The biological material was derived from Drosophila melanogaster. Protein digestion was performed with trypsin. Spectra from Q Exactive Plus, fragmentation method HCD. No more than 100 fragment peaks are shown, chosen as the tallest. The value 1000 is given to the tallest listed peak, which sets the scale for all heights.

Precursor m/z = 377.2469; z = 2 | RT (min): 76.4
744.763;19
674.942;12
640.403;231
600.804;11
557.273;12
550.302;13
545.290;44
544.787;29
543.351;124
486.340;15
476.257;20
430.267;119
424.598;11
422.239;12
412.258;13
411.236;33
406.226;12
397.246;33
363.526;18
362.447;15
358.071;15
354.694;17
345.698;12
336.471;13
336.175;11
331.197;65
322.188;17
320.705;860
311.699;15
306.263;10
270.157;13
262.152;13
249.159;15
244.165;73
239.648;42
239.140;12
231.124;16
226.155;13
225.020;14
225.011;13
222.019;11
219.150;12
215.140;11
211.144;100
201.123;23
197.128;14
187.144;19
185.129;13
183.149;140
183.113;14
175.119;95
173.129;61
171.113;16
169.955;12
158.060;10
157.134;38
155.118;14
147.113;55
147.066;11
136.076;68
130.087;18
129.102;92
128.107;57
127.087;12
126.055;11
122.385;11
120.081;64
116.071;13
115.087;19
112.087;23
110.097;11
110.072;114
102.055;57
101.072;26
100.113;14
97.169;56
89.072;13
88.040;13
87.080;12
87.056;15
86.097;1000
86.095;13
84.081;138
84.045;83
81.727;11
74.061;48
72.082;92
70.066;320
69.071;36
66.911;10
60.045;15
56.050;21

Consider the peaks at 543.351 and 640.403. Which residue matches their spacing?
The difference is 97.052, which corresponds to proline (P), residue mass 97.053.

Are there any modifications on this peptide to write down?
Negative.

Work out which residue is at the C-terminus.
Lysine, written K.

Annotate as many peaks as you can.
147.113 y1 +K, 244.165 y2 +P, 331.197 y3 +S, 430.267 y4 +V, 543.351 y5 +I, 640.403 y6 +P, 320.705 y6 2+, 211.144 b2 +IP, 129.102 y1-H2O, 130.087 y1-NH3, 226.155 y2-H2O, 412.258 y4-H2O, 311.699 y6-H2O 2+, 183.149 a2, 397.246 int(PIVS), 60.045 imm. S, 70.066 imm. P, 72.082 imm. V, 84.081 imm. K-NH3, 86.097 imm. L/I

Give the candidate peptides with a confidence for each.
IPIVSPK
Confidence: firm, 99%

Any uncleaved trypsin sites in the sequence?
No.

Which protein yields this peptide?
Eukaryotic translation initiation factor 4G1, isoform B (eIF4G1, A8DZ29), residues 595 to 601.

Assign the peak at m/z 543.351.
Peak m/z 543.351 -> y5: the last 5 residues (IVSPK), charge 1+.

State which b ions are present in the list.
b2.